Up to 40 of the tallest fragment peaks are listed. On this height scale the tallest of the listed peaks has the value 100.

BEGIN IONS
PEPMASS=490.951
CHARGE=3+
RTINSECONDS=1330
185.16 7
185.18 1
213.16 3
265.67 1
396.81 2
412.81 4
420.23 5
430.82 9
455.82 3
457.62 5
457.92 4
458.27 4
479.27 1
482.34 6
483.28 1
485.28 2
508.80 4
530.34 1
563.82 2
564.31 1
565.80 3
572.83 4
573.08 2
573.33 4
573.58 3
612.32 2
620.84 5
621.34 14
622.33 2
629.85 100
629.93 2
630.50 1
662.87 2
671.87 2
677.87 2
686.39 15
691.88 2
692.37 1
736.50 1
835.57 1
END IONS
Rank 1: VINQTQKENLRK
Confidence: 99%
Could also be: none close
PTMs: none
Molecular formula: C62H111N21O20
Theoretical neutral mass: 1469.8314 Da
Cleavages seen: 6 of 11
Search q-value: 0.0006
Source protein: Large ribosomal subunit protein uL29 (RPL35, P42766)
Annotated peaks:
  213.16 b2
  265.67 y4++
  420.23 y10+++
  485.28 precursor-NH3+++
  508.80 y8++
  530.34 y4
  563.82 y9-H2O++
  564.31 y9-NH3++
  572.83 y9++
  573.33 y9++ isotope
  620.84 y10-H2O++
  621.34 y10-NH3++
  629.85 y10++
  662.87 b11++
  677.87 y11-NH3++
  686.39 y11++

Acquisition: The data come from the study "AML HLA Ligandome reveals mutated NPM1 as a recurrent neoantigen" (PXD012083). The sample under study is from Homo sapiens. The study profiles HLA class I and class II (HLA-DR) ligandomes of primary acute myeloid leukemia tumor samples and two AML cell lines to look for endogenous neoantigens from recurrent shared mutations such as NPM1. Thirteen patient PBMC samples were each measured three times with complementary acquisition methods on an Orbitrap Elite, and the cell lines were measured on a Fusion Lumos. Experimental condition: material: peripheral blood mononuclear cells; clinical group: acute myeloid leukemia; extract: HLA-bound peptides (immunoprecipitation). Proteolytic digestion was not part of the sample preparation. Fragmentation was done with CID.